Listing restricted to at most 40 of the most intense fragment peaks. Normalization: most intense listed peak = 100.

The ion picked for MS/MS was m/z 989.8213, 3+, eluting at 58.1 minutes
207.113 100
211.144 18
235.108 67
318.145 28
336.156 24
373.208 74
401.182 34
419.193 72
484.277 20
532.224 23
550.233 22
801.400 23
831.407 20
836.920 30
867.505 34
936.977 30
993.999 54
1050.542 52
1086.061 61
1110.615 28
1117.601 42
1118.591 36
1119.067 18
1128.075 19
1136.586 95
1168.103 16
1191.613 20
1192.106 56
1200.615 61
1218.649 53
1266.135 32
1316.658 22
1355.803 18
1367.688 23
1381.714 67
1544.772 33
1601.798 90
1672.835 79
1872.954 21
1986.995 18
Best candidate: SFTTMQTALNSLAGYYTSYGARPIPEK
Certainty: secure
Modifications: none
Formula: C133H203N33O42S
Error: -2.1 ppm
Explained intensity: 86%
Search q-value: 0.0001
Protein: Photosystem II lipoprotein Psb27 (psb27, P74367)
Location: 88-114
Species: Synechocystis sp.
Observed mass: 2966.442 Da
Residues whose order the peaks leave open: S1-F2, S11-L12, S18-Y19, G20-I24, P25-K27
What each peak is: a2 207.113, internal PI 211.144, b2 235.108, b3-H2O 318.145, b3 336.156, y3 373.208, b4-H2O 419.193, b5-H2O 550.233, y14 2+ 801.400, y15 2+ 836.920, y8 867.505, y17 2+ 936.977, y18 2+ 993.999, y19 2+ 1050.542, y20 2+ 1086.061, y10 1117.601, y21-NH3 2+ 1128.075, y21 2+ 1136.586, y22-H2O 2+ 1191.613, y22-NH3 2+ 1192.106, y22 2+ 1200.615, y11 1218.649, y23 2+ 1266.135, y24 2+ 1316.658, y12 1381.714, y13 1544.772, y14 1601.798, y15 1672.835, y17 1872.954, y18 1986.995

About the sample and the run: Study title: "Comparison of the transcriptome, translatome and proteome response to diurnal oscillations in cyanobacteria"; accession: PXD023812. Taxonomy: Synechocystis sp. PCC 6803 substr. GT-I. Sample details: strain: PCC 6803 substrain GT-I; material: cells; medium: BG-11; setting: turbidostat photobioreactor, artificial day-night light regime, 7% CO2. Digestion protease: trypsin. MS/MS on Q Exactive HF, fragmentation by HCD.